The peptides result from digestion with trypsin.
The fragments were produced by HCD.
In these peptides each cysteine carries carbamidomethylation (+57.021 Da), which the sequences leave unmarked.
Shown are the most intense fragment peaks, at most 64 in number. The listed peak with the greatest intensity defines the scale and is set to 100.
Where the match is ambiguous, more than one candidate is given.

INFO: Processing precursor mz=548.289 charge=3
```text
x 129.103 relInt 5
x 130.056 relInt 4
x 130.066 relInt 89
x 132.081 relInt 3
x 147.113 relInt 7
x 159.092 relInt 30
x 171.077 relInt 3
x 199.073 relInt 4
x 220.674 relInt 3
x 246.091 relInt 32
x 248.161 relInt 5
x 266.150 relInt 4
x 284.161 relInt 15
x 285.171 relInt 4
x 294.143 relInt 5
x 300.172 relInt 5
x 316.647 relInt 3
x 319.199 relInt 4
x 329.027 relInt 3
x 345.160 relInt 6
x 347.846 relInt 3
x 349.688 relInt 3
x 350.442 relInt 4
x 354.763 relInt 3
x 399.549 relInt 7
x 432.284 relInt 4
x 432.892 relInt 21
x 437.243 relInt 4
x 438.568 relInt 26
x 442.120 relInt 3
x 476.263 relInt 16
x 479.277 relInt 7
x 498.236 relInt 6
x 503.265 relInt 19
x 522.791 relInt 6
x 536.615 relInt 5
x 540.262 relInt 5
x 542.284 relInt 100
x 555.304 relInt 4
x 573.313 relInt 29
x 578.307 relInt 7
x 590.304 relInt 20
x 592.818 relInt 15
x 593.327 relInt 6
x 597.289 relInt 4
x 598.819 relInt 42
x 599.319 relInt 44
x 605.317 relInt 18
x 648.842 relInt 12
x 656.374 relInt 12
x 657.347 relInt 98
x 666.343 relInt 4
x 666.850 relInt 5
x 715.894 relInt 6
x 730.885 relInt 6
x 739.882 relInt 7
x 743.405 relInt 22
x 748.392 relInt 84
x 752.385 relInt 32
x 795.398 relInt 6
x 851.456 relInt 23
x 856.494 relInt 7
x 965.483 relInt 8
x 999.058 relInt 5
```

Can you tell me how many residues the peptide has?
Length: 15 residues.

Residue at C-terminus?
K = lysine.

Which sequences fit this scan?
#1 [Gln->pyro-Glu]-QSIWTSTISSHLATK (high, 99%)

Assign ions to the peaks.
129.103 [y1-H2O], 147.113 [y1], 159.092 [imm. W], 171.077 [a2], 199.073 [b2], 248.161 [y2], 284.161 [a3], 285.171 [y5++], 294.143 [b3-H2O], 319.199 [y3], 432.284 [y4], 479.277 [y9++], 498.236 [b4], 522.791 [y10++], 542.284 [precursor-H2O+++], 573.313 [y11++], 597.289 [b11-H2O++], 656.374 [y6], 657.347 [y12-H2O++], 666.343 [y12++], 666.850 [y12++ isotope], 743.405 [y7], 856.494 [y8]

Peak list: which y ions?
y1, y2, y3, y4, y5, y6, y7, y8, y9, y10, y11 and y12.

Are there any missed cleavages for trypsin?
None present.

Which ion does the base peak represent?
The peak at m/z 542.284 comes from precursor-H2O+++, that is, the whole peptide after loss of water.

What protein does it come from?
Dihydropteridine reductase (QDPR, P09417), residues 110 to 124.